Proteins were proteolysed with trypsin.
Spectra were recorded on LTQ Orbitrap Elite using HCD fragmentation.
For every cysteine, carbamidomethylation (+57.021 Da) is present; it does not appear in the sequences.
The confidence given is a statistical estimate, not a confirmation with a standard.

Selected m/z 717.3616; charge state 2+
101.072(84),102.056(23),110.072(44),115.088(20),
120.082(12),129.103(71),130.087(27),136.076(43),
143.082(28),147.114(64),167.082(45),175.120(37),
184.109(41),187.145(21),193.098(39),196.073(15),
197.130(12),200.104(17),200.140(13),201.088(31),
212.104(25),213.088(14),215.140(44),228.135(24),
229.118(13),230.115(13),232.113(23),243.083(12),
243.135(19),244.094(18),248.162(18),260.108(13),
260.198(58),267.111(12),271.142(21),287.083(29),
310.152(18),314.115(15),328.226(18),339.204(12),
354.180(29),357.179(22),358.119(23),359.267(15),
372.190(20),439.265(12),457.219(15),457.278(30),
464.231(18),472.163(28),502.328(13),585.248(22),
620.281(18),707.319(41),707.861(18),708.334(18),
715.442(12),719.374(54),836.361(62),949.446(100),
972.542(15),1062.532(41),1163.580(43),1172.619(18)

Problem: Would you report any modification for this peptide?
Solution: No, nothing to report.

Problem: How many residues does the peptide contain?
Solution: Peptide length = 13 residues.

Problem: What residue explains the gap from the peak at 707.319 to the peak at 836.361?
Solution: Delta = 129.042; match: glutamate (E) (residue mass 129.043).

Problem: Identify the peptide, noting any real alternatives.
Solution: AAQTLLENESAMR 99%

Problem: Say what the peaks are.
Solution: 175.120 -> y1, 464.231 -> y4, 707.319 -> y6, 836.361 -> y7, 949.446 -> y8, 1062.532 -> y9, 1163.580 -> y10, 143.082 -> b2, 271.142 -> b3, 372.190 -> b4, 354.180 -> b4-H2O, 115.088 -> a2, 328.226 -> internal TLL, 357.179 -> internal LEN, 101.072 -> immonium Q, 102.056 -> immonium E

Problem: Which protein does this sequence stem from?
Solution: ribonuclease III (DCR1, A0A1D8PM62), residues 586 to 598.

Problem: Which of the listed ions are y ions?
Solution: y1, y4, y6, y7, y8, y9 and y10.

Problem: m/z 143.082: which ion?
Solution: m/z 143.082 is assigned as b2, that is, the first 2 residues (AA), charge 1+.